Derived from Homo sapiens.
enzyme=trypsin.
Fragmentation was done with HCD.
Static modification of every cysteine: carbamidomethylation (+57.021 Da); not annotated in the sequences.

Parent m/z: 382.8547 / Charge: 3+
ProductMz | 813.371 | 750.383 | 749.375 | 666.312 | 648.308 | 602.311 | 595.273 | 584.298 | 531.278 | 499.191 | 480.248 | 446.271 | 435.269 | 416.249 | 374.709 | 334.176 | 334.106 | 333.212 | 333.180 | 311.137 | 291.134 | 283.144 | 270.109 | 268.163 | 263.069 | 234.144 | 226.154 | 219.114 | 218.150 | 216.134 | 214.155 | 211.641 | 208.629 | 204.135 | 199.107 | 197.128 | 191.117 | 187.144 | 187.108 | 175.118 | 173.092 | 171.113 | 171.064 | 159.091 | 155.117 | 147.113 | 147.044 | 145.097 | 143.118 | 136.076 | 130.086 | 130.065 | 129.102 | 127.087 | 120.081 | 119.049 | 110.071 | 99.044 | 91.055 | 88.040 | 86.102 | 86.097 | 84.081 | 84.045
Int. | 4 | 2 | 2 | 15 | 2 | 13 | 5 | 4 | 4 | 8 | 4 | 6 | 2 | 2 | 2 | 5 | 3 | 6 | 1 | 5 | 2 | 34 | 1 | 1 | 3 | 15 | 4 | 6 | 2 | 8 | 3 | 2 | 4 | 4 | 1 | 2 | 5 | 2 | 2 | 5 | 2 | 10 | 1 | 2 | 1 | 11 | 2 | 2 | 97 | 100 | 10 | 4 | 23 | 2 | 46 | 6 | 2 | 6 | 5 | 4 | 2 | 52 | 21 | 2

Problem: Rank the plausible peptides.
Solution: GIYFADM(ox)VSK - very high

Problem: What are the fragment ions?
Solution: imm(K-NH3) = 84.081, imm(L/I) = 86.097, imm(D) = 88.040, imm(F) = 120.081, y(1)-H2O = 129.102, y(1)-NH3 = 130.086, imm(Y) = 136.076, a(2) = 143.118, y(1) = 147.113, b(2) = 171.113, VS internal = 187.108, FA-CO internal = 191.117, y(2)-H2O = 216.134, FA internal = 219.114, y(2) = 234.144, DM(ox) internal = 263.069, YF-CO internal = 283.144, YF internal = 311.137, y(3) = 333.212, ADM(ox) internal = 334.106, b(3) = 334.176, y(4)-CH4SO = 416.249, y(4) = 480.248, y(5)-CH4SO = 531.278, y(5) = 595.273, y(6)-CH4SO = 602.311, y(6) = 666.312

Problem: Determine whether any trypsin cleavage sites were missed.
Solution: There are none.

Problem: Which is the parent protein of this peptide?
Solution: Poly [ADP-ribose] polymerase 1 (PARP1, P09874), residues 894 to 903.

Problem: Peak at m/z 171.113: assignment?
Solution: That peak, m/z 171.113, is b(2): the first 2 residues (GI), charge 1+.

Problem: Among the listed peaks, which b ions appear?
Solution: b2 and b3.